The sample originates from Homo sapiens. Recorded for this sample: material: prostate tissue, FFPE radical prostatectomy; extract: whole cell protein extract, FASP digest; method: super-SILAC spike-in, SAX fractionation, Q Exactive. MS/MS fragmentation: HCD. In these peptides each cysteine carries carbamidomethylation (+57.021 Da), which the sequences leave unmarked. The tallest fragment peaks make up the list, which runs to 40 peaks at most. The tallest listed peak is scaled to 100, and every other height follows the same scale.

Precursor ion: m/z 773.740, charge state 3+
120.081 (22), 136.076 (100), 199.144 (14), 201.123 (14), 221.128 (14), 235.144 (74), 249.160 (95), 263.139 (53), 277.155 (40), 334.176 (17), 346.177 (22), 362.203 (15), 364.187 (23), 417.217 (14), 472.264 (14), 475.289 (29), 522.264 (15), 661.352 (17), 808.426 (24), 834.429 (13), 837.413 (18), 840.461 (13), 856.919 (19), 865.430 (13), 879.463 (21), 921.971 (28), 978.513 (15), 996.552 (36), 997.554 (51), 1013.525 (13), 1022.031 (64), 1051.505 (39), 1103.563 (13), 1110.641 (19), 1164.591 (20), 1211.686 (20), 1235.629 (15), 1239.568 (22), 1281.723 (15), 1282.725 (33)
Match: LYSLLQTQHALGDAFADLSQK - 0.99
Mods: none | Calculated monoisotopic mass: 2318.1907 Da | Source protein: Arfaptin-2 (ARFIP2, P53365) | Location: 154-174 | Protein's organism: Homo sapiens
Peak labels: 120.081 -> imm. F; 136.076 -> imm. Y; 201.123 -> int. SL; 249.160 -> a2; 277.155 -> b2; 346.177 -> b3-H2O; 362.203 -> y3; 364.187 -> b3; 475.289 -> y4; 661.352 -> y6; 808.426 -> y7; 865.430 -> y16++; 879.463 -> y8; 921.971 -> y17++; 978.513 -> y18++; 1013.525 -> y19-NH3++; 1022.031 -> y19++; 1051.505 -> y10; 1103.563 -> y20++; 1164.591 -> y11; 1235.629 -> y12